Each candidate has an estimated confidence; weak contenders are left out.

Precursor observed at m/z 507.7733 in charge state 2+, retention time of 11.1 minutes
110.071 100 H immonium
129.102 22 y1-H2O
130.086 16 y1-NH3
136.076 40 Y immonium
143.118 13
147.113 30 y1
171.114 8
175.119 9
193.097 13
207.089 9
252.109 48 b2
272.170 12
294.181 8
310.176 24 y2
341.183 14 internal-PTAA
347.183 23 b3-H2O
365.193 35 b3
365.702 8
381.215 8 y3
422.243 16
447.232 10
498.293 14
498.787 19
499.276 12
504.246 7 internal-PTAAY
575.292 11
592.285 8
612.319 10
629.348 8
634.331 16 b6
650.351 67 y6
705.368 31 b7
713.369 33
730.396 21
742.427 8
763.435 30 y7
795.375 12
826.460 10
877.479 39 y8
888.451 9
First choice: HNIPTAAYK
Certainty: 99%
Modifications: none
Elemental formula: C46H71N13O13
Monoisotopic mass: 1013.5294 Da
Precursor error: +2.6 ppm
Matched intensity: 66%
Species: Cellulophaga lytica
Neutral mass: 1013.532 Da
Residues whose order the peaks leave open: P4-A6

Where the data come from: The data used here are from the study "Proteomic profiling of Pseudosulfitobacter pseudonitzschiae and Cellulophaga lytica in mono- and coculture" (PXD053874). Organisms in this study: Cellulophaga lytica and Pseudosulfitobacter pseudonitzschiae. Conditions of this sample: material: cells from agar colonies; medium: RMAR agar (1.2% agar). Digestion protease: trypsin. Setup: Orbitrap Exploris 480, HCD.